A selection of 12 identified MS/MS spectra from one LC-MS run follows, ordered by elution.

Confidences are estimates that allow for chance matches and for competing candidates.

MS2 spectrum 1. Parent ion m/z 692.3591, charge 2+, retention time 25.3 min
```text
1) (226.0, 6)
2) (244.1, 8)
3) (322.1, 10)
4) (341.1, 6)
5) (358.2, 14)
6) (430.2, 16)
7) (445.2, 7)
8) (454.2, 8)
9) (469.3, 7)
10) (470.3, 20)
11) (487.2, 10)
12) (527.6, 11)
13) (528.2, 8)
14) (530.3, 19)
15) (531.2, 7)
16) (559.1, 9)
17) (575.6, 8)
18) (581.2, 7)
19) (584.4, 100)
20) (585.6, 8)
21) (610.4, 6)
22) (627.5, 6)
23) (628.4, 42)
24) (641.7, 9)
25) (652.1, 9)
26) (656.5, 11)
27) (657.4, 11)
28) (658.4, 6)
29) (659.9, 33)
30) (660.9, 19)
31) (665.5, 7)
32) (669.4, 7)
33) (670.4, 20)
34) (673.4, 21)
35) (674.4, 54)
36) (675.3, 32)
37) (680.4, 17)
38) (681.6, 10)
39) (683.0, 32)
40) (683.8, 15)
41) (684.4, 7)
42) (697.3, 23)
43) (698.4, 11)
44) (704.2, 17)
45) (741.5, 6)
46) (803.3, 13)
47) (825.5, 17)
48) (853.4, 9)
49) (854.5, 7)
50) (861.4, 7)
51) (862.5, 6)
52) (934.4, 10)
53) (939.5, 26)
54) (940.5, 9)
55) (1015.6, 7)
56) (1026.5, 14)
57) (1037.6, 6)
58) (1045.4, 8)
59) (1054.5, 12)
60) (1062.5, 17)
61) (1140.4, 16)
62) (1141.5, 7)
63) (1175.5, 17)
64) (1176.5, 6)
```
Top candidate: TDLDNKPIENPK [high, 99%]
Bonds covered: 8 of 11
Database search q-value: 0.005
Identified fragments:
244.1 y2
358.2 y3
487.2 y4
697.3 y6
825.5 y7
939.5 y8
1054.5 y9
584.4 y10^2
445.2 b4
559.1 b5
1026.5 b9
1140.4 b10
341.1 y3-NH3
469.3 y4-H2O
1037.6 y9-NH3
669.4 b6-H2O
670.4 b6-NH3
683.0 prec-H2O^2
698.4 y6+i
940.5 y8+i
1141.5 b10+i

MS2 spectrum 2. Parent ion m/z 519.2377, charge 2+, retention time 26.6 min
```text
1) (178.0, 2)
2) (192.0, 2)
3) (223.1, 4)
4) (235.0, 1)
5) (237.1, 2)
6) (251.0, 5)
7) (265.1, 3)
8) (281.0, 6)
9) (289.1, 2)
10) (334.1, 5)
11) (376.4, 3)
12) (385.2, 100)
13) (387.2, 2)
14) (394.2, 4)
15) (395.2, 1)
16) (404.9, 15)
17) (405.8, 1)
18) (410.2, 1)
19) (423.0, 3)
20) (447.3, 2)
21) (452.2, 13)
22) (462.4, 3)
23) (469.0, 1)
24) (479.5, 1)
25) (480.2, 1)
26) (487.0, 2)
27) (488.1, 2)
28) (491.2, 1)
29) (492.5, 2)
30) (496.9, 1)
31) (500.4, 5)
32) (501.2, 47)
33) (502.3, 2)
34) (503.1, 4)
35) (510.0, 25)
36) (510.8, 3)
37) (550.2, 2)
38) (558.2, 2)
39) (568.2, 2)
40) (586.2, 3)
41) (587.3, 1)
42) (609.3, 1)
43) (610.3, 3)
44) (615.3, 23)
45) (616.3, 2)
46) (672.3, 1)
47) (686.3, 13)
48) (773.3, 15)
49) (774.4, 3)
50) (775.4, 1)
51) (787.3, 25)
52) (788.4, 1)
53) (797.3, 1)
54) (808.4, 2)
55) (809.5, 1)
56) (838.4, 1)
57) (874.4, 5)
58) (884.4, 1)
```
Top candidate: YSTAYYNR [high, 99%]
Bonds covered: 5 of 7
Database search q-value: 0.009
Identified fragments:
452.2 y3
615.3 y4
686.3 y5
787.3 y6
394.2 y6^2
874.4 y7
251.0 b2
423.0 b4
586.2 b5
385.2 y6-H2O^2
334.1 b3-H2O
568.2 b5-H2O
223.1 a2
510.0 prec-H2O^2
587.3 b5+i
616.3 y4+i
788.4 y6+i

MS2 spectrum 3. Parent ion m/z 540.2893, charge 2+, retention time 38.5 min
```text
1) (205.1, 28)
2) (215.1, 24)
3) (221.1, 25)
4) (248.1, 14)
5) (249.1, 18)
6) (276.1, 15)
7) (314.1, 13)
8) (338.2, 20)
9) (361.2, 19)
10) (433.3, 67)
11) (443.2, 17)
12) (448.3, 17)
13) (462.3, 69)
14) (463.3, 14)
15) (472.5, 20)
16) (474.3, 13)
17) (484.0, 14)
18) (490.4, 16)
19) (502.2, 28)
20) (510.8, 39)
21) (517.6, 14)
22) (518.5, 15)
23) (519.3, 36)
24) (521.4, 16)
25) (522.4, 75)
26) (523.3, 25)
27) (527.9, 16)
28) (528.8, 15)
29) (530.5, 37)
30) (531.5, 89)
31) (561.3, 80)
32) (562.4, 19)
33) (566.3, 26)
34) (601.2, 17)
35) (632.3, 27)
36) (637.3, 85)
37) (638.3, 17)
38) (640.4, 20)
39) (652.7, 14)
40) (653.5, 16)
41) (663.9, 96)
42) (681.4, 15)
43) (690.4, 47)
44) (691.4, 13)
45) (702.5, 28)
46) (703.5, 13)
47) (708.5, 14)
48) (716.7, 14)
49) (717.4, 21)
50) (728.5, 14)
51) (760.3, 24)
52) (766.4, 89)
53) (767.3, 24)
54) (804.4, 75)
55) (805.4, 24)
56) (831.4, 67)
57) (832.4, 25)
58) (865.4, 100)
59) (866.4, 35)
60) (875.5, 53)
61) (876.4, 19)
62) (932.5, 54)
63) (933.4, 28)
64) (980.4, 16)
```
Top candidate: FGANEVTLTK [high, 99%]
Bonds covered: 7 of 9
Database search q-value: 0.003
Identified fragments:
361.2 y3
462.3 y4
561.3 y5
690.4 y6
804.4 y7
875.5 y8
932.5 y9
205.1 b2
276.1 b3
519.3 b5
502.2 b5-NH3
601.2 b6-NH3
248.1 y2 or a3
531.5 prec-H2O^2
463.3 y4+i
562.4 y5+i
691.4 y6+i
805.4 y7+i
876.4 y8+i

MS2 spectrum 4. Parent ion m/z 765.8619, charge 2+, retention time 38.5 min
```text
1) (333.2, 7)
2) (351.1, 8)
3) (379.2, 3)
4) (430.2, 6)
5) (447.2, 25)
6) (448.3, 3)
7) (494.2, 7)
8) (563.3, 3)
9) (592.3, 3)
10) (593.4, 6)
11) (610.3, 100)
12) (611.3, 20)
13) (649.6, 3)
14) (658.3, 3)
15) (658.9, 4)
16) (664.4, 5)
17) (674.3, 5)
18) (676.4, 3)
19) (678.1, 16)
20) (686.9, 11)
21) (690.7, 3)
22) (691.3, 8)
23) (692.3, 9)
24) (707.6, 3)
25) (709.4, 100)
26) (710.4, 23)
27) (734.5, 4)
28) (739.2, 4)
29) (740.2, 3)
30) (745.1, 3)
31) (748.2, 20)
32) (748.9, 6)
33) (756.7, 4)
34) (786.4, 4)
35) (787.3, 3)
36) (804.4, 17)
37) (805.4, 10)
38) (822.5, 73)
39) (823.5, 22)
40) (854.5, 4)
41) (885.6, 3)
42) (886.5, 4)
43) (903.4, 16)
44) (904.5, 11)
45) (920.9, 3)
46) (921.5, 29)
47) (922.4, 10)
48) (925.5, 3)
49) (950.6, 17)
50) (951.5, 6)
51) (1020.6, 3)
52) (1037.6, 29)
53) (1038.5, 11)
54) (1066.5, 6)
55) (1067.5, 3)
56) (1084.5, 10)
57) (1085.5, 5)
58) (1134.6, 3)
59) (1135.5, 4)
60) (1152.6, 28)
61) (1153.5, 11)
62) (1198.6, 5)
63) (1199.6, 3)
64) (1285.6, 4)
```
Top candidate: SAGYDSQIVYNSAR [high, 99%]
Bonds covered: 11 of 13
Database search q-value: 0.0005
Identified fragments:
333.2 y3
447.2 y4
610.3 y5
709.4 y6
822.5 y7
950.6 y8
1037.6 y9
1152.6 y10
658.3 y11^2
686.9 y12^2
379.2 b4
494.2 b5
921.5 b9
1084.5 b10
1198.6 b11
1285.6 b12
430.2 y4-NH3
592.3 y5-H2O
593.4 y5-NH3
1020.6 y9-NH3
1134.6 y10-H2O
1135.5 y10-NH3
678.1 y12-H2O^2
563.3 b6-H2O
692.3 b7-NH3
804.4 b8-H2O
903.4 b9-H2O
1066.5 b10-H2O
448.3 y4+i
611.3 y5+i
710.4 y6+i
823.5 y7+i
922.4 b9+i
951.5 y8+i
1038.5 y9+i
1085.5 b10+i
1153.5 y10+i
1199.6 b11+i

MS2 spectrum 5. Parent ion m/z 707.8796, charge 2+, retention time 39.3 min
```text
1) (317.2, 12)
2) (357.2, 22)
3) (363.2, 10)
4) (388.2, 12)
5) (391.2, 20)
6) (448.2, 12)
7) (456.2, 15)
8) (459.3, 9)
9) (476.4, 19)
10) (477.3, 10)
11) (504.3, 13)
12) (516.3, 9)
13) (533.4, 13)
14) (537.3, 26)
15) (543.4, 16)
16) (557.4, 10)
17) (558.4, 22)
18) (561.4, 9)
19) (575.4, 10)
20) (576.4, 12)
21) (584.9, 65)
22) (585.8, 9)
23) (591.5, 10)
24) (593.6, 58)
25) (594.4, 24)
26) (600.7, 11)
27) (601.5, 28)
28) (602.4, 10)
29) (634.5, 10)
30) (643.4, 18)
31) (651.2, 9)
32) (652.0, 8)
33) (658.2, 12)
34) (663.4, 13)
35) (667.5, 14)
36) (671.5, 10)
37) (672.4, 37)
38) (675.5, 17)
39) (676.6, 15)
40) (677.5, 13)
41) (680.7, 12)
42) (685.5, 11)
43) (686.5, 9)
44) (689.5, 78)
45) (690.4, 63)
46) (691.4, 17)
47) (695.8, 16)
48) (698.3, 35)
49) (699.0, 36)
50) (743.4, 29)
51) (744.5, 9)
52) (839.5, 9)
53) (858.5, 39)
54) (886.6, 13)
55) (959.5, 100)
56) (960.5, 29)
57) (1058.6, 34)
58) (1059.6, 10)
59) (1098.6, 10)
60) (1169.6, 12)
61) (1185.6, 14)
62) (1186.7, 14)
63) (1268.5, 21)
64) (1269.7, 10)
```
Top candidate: VEQVTDANGLAAVK [high, 99%]
Bonds covered: 10 of 13
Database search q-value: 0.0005
Identified fragments:
317.2 y3
388.2 y4
558.4 y6
672.4 y7
743.4 y8
858.5 y9
959.5 y10
1058.6 y11
1186.7 y12
593.6 y12^2
357.2 b3
456.2 b4
557.4 b5
1098.6 b11
1169.6 b12
584.9 y12-H2O^2
699.0 prec-H2O^2
744.5 y8+i
960.5 y10+i
1059.6 y11+i

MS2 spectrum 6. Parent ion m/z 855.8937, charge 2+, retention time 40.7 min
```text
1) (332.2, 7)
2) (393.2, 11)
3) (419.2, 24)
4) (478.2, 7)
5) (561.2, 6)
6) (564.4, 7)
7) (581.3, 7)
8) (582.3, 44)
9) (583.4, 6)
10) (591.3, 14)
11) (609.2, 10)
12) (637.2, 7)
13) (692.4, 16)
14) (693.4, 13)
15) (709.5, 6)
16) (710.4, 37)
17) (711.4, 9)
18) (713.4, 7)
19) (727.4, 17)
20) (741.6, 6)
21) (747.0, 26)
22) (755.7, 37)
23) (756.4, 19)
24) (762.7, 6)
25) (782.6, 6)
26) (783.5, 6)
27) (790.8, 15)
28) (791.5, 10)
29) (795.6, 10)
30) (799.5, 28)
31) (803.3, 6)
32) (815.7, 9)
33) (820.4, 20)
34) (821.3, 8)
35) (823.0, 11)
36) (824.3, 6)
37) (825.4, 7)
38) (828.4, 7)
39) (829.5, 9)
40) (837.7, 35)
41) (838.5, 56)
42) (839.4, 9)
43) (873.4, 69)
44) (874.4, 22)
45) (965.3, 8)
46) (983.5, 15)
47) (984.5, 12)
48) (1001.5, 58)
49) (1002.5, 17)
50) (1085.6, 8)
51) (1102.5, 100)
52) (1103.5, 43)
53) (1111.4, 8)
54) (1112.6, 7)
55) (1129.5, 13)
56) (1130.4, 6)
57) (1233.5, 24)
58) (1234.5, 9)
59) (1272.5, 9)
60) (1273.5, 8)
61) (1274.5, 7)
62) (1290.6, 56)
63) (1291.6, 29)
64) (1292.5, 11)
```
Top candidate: LSGYGMTQYQYSGQK [high, 99%]
Bonds covered: 12 of 14
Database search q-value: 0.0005
Identified fragments:
332.2 y3
419.2 y4
582.3 y5
710.4 y6
873.4 y7
1001.5 y8
1102.5 y9
1233.5 y10
1290.6 y11
727.4 y12^2
755.7 y13^2
799.5 y14^2
478.2 b5
609.2 b6
838.5 b8
1129.5 b10
564.4 y5-H2O
1085.6 y9-NH3
1272.5 y11-H2O
747.0 y13-H2O^2
591.3 b6-H2O
820.4 b8-H2O
1111.4 b10-H2O
393.2 a4
581.3 a6
692.4 b7-H2O or y6-H2O
983.5 b9-H2O or y8-H2O
583.4 y5+i
711.4 y6+i
839.4 b8+i
874.4 y7+i
1002.5 y8+i
1103.5 y9+i
1130.4 b10+i
1234.5 y10+i
1273.5 y11-H2O+i
1291.6 y11+i

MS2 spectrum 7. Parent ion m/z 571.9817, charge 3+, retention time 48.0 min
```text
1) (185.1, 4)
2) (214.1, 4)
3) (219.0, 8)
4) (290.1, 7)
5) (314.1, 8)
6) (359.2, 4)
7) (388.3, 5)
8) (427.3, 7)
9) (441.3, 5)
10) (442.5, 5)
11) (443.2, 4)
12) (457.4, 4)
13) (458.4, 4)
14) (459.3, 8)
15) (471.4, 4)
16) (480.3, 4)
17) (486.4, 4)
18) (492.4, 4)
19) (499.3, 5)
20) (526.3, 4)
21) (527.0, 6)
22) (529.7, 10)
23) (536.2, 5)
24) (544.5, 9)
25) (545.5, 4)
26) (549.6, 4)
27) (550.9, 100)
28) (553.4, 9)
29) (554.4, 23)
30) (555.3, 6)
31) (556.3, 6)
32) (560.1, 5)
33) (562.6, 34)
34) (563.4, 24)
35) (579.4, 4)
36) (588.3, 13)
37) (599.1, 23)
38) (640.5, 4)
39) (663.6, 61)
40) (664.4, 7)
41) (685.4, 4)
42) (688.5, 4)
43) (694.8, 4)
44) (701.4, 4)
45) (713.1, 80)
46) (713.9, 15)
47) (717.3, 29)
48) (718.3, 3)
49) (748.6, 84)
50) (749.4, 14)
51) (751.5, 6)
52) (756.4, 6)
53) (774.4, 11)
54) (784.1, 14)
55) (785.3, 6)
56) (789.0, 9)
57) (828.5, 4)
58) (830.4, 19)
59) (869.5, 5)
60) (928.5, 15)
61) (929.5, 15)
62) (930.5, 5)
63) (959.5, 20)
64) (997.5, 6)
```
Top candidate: M[Oxidation]AAVEAQLLPETLRR [high, 99%]
Bonds covered: 7 of 14
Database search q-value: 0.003
Identified fragments:
997.5 y8
599.1 y10^2
663.6 y11^2
713.1 y12^2
748.6 y13^2
784.1 y14^2
219.0 b2
290.1 b3
717.3 b7
359.2 b7^2
830.4 b8
314.1 y2-NH3
427.3 y3-NH3
554.4 y9-H2O^2
718.3 b7+i

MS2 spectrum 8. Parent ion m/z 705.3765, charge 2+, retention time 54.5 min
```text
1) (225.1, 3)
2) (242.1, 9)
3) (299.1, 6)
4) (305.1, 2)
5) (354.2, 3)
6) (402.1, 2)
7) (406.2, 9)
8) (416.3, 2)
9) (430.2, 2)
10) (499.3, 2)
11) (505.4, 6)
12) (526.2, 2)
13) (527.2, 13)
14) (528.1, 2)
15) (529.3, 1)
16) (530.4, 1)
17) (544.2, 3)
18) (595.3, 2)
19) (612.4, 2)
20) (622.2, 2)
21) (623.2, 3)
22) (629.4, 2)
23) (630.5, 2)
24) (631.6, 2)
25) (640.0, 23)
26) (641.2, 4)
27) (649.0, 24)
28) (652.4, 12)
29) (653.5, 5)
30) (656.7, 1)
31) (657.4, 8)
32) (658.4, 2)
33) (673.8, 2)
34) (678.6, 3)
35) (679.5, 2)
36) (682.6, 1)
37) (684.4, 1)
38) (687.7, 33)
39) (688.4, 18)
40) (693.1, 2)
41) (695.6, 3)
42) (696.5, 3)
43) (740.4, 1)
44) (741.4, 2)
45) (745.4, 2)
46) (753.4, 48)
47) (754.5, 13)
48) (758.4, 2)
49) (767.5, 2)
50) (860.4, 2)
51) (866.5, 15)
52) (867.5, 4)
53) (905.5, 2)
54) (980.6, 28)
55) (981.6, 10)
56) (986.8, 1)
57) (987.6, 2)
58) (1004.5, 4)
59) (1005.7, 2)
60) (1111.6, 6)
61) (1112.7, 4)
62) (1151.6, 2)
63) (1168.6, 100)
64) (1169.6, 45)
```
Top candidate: IQGMNITFVTSAK [high, 99%]
Bonds covered: 10 of 12
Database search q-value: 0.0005
Identified fragments:
305.1 y3
406.2 y4
505.4 y5
652.4 y6
753.4 y7
866.5 y8
980.6 y9
1111.6 y10
1168.6 y11
649.0 y12^2
242.1 b2
299.1 b3
430.2 b4
544.2 b5
657.4 b6
758.4 b7
905.5 b8
1004.5 b9
1151.6 y11-NH3
640.0 y12-H2O^2
225.1 b2-NH3
526.2 b5-H2O
527.2 b5-NH3
740.4 b7-H2O
741.4 b7-NH3
987.6 b9-NH3
696.5 prec-H2O^2
528.1 b5-NH3+i
653.5 y6+i
658.4 b6+i
754.5 y7+i
867.5 y8+i
981.6 y9+i
1005.7 b9+i
1112.7 y10+i
1169.6 y11+i

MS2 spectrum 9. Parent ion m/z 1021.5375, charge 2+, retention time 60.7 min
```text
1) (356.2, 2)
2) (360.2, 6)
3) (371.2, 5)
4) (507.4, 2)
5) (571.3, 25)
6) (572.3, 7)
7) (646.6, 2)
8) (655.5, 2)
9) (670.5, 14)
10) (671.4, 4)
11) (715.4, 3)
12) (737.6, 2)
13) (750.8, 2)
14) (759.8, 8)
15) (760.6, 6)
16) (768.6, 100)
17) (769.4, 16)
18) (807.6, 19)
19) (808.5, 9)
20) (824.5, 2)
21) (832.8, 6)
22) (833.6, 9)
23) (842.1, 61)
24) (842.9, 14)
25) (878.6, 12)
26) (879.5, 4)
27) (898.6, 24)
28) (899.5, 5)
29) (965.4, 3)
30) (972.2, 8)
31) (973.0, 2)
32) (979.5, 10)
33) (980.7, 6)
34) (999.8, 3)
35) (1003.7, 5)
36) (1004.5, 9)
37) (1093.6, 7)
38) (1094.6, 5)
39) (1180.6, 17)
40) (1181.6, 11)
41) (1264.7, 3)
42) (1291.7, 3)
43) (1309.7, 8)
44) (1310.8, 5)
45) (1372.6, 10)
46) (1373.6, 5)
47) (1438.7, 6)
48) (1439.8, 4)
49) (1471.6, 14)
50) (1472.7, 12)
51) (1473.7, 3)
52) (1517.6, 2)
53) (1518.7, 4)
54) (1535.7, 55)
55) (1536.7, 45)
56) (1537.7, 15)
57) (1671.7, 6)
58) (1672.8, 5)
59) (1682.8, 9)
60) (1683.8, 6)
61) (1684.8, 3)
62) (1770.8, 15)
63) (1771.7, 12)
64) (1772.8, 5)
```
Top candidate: VFIFPEESNTAHVSLVPR [high, 99%]
Bonds covered: 15 of 17
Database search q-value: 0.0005
Identified fragments:
371.2 y3
571.3 y5
670.5 y6
807.6 y7
878.6 y8
979.5 y9
1093.6 y10
1180.6 y11
1309.7 y12
655.5 y12^2
1438.7 y13
1535.7 y14
768.6 y14^2
1682.8 y15
842.1 y15^2
898.6 y16^2
972.2 y17^2
360.2 b3
507.4 b4
1372.6 b12
1471.6 b13
1671.7 b15
1770.8 b16
1291.7 y12-H2O
1517.6 y14-H2O
1518.7 y14-NH3
715.4 b6-H2O
759.8 y14-H2O^2 or y14-NH3^2
572.3 y5+i
671.4 y6+i
808.5 y7+i
879.5 y8+i
980.7 y9+i
1094.6 y10+i
1181.6 y11+i
1310.8 y12+i
1373.6 b12+i
1439.8 y13+i
1472.7 b13+i
1536.7 y14+i
1672.8 b15+i
1683.8 y15+i
1771.7 b16+i

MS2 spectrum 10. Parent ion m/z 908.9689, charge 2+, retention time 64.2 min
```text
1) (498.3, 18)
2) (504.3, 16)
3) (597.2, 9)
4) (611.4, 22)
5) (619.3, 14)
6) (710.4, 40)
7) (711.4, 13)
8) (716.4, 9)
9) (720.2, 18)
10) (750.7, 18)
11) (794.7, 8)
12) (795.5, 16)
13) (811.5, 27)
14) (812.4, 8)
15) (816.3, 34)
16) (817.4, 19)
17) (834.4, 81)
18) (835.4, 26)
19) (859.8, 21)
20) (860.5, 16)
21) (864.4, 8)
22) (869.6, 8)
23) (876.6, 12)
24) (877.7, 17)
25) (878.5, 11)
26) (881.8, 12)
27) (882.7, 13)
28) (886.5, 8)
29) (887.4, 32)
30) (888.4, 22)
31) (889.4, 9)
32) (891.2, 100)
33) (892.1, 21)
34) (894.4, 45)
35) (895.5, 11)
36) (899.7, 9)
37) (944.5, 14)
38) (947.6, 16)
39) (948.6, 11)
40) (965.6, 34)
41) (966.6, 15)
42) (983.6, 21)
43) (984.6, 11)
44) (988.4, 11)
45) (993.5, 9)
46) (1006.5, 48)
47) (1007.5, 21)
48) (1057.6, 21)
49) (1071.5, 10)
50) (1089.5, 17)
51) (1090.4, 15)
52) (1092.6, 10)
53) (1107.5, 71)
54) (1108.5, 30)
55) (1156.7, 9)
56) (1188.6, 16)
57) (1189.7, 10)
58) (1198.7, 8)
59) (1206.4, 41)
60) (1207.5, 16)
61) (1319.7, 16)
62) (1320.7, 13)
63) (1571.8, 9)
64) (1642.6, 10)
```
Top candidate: GLDIVIVTTANTDEEAR [high, 99%]
Bonds covered: 9 of 16
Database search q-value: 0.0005
Identified fragments:
504.3 y4
619.3 y5
720.2 y6
834.4 y7
1006.5 y9
1107.5 y10
1206.4 y11
1319.7 y12
498.3 b5
611.4 b6
710.4 b7
811.5 b8
983.6 b10
1198.7 b12
1571.8 b15
816.3 y7-H2O
988.4 y9-H2O
1089.5 y10-H2O
1188.6 y11-H2O
965.6 b10-H2O
711.4 b7+i
812.4 b8+i
817.4 y7-H2O+i
835.4 y7+i
966.6 b10-H2O+i
984.6 b10+i
1007.5 y9+i
1108.5 y10+i
1189.7 y11-H2O+i
1207.5 y11+i
1320.7 y12+i

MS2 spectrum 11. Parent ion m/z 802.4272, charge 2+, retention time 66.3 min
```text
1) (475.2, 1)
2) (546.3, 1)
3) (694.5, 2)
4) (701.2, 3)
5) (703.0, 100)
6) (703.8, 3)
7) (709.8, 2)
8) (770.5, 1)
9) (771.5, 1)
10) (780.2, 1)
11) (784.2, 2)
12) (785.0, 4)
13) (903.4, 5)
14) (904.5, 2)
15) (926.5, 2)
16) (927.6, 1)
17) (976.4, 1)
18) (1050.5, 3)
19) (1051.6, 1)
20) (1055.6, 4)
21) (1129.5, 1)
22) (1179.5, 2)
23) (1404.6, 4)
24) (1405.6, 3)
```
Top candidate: AQPQEFPFLASIQK [fairly high, 90%]
Bonds covered: 5 of 13
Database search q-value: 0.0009
Identified fragments:
475.2 y4
546.3 y5
903.4 y8
1050.5 y9
1404.6 y12
703.0 y12^2
701.2 b6
1129.5 b10
904.5 y8+i
1051.6 y9+i
1405.6 y12+i

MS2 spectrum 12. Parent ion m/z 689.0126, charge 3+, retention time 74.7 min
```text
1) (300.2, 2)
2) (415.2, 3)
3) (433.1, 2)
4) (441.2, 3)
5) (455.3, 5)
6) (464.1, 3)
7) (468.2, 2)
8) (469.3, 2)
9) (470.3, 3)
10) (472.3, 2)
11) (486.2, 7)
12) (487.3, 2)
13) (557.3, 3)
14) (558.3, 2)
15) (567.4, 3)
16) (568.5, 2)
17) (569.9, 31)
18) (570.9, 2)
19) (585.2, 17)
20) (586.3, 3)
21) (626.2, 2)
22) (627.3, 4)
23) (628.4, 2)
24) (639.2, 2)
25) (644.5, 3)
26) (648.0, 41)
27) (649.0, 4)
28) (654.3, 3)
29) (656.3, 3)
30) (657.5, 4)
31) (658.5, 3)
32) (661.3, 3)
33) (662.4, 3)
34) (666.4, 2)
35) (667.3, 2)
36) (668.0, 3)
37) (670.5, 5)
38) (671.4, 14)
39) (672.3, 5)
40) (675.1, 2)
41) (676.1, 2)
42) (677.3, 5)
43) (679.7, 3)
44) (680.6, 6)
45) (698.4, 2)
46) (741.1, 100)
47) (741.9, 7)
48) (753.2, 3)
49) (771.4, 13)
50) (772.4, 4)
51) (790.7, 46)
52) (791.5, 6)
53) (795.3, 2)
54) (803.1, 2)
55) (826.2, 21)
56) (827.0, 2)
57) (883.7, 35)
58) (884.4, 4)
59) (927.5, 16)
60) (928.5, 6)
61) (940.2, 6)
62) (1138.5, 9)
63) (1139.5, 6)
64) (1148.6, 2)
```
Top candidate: DALDAVVSRPPFVSFDDSK [high, 99%]
Bonds covered: 7 of 18
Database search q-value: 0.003
Identified fragments:
1138.5 y10
569.9 y10^2
648.0 y11^2
741.1 y13^2
790.7 y14^2
826.2 y15^2
883.7 y16^2
940.2 y17^2
300.2 b3
415.2 b4
486.2 b5
585.2 b6
771.4 b8
927.5 b9
567.4 b6-H2O
557.3 a6
487.3 b5+i
586.3 b6+i
772.4 b8+i
928.5 b9+i
1139.5 y10+i

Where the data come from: Peptides were produced with trypsin as the protease. Run on LTQ Orbitrap Velos, fragmented with CID. Expect fragment mass errors of up to 0.5 m/z.